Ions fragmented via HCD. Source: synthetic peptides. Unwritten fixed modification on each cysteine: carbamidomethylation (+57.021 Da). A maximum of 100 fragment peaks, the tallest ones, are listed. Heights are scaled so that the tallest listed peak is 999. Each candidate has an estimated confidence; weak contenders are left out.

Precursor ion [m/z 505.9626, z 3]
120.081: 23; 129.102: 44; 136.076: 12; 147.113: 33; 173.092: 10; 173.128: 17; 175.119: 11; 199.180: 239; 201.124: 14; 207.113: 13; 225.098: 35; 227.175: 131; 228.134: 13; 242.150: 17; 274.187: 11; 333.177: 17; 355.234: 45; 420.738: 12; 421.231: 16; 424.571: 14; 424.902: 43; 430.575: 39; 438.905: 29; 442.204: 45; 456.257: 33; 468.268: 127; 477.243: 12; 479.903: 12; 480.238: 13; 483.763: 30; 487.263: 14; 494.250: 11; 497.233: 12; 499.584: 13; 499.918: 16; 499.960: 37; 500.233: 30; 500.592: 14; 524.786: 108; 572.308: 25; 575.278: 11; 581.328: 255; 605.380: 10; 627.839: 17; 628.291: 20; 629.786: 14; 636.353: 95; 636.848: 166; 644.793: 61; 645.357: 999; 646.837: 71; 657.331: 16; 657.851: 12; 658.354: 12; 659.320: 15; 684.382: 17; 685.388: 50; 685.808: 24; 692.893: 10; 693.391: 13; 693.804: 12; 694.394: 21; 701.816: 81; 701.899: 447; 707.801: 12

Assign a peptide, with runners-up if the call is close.
ILQIHARTHIGEK [confident, 99%]

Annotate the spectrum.
147.113,y1
333.177,y3
420.738,y7++
456.257,y8++
524.786,y9++
581.328,y10++
645.357,y11++
430.575,y11+++
701.899,y12++
468.268,y12+++
227.175,b2
355.234,b3
605.380,b5
685.388,b12++
129.102,y1-H2O
636.353,y11-H2O++
636.848,y11-NH3++
692.893,y12-H2O++
693.391,y12-NH3++
199.180,a2
499.960,parent-H2O+++
242.150,internal LQ